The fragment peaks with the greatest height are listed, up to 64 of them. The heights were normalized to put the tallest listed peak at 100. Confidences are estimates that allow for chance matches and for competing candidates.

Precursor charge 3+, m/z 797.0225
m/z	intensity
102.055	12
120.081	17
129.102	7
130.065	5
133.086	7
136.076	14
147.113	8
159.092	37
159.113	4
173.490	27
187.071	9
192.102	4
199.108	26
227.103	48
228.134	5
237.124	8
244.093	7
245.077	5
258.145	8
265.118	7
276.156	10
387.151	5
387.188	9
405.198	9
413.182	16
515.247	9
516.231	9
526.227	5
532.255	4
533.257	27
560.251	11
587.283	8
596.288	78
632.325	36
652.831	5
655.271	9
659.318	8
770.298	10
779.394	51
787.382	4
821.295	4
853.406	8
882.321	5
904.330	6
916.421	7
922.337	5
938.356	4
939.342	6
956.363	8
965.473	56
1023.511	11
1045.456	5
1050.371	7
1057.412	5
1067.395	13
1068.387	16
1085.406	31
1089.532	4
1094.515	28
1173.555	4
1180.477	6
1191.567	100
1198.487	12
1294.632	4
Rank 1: YTFNEDEGELPEWFVQEEK
Confidence in the match: 99%
Molecular formula: C109H149N23O38
Precursor mass error: +1.0 ppm
Intensity explained: 88%
Protein match: pre-rRNA 2'-O-ribose RNA methyltransferase FTSJ3 (FTSJ3, Q8IY81)
Protein's organism: Homo sapiens
Precursor neutral mass: 2388.046 Da
Residues whose order the peaks leave open: Y1-T2, F3-N4, E7-G8
Peaks accounted for: [(102.055, "imm(E)"), (120.081, "imm(F)"), (129.102, "y1-H2O"), (136.076, "imm(Y)"), (147.113, "y1"), (159.092, "imm(W)"), (187.071, "internal EG"), (199.108, "internal PE-CO"), (227.103, "internal PE"), (228.134, "internal VQ"), (237.124, "a2"), (244.093, "internal NE"), (245.077, "internal ED"), (258.145, "y2-H2O"), (265.118, "b2"), (276.156, "y2"), (387.151, "internal QEE"), (387.188, "y3-H2O"), (405.198, "y3"), (413.182, "internal PEW"), (515.247, "y4-H2O"), (516.231, "y4-NH3"), (526.227, "b4"), (533.257, "y4"), (560.251, "internal PEWF"), (587.283, "y9-H2O(2+)"), (596.288, "y9(2+)"), (632.325, "y5"), (652.831, "y10(2+)"), (655.271, "b5"), (659.318, "internal PEWFV"), (770.298, "b6"), (779.394, "y6"), (787.382, "internal PEWFVQ"), (882.321, "b7-NH3"), (938.356, "b8-H2O"), (939.342, "b8-NH3"), (956.363, "b8"), (965.473, "y7"), (1057.412, "a9"), (1067.395, "b9-H2O"), (1068.387, "b9-NH3"), (1085.406, "b9"), (1094.515, "y8"), (1173.555, "y9-H2O"), (1180.477, "b10-H2O"), (1191.567, "y9"), (1198.487, "b10")]

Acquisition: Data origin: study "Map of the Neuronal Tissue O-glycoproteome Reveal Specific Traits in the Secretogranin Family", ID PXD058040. The sample under study is from Homo sapiens. Recorded for this sample: strain: SH-SY5Y; material: conditioned culture medium (secretome); genotype: wild type; medium: serum-free RPMI. Protein digestion was performed with trypsin. Tandem mass spectra were obtained on Orbitrap Fusion by means of HCD fragmentation.